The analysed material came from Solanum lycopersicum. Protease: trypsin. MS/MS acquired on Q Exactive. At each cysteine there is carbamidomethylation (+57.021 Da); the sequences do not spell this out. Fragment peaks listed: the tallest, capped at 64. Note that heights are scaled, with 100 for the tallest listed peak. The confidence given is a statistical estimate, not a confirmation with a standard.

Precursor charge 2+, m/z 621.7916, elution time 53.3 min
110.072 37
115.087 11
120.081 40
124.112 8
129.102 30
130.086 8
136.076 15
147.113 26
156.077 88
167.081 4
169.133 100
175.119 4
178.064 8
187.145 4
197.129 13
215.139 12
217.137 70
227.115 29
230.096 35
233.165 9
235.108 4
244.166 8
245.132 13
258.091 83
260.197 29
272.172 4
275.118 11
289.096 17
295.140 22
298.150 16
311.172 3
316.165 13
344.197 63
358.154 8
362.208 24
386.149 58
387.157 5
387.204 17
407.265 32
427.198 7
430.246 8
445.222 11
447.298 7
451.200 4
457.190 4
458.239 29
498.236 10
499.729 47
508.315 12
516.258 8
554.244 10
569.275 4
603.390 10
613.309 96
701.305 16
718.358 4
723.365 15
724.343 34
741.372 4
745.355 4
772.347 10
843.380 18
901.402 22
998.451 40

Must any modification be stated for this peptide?
No modifications to list.

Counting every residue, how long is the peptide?
Number of residues: 11.

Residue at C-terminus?
H = histidine.

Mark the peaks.
y1 +H	156.077
y2 +A	227.115
y3 +A	298.150
y4 +F	445.222
y5 +A	516.258
y6 +P	613.309
y7 +Q	741.372
y8 +C	901.402
y8^2	451.200
y9 +P	998.451
y9^2	499.729
b2 +LM	245.132
y7-NH3	724.343
a2	217.137
int(PAF)	316.165
int(PCQ)	386.149
int(PAFA)	387.204
int(CQPA)	457.190
int(PAFAA)	458.239
int(PCQPAF)	701.305
immonium H	110.072
immonium F	120.081

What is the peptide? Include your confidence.
LMPCQPAFAAH, 99%

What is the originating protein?
Bifunctional inhibitor/plant lipid transfer protein/seed storage helical domain-containing protein (LOC101258842, A0A3Q7FU02), residues 54 to 64.

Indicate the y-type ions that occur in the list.
y1, y2, y3, y4, y5, y6, y7, y8 and y9.

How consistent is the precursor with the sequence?
With a calculated m/z of 621.7915, the error comes to +0.1 ppm.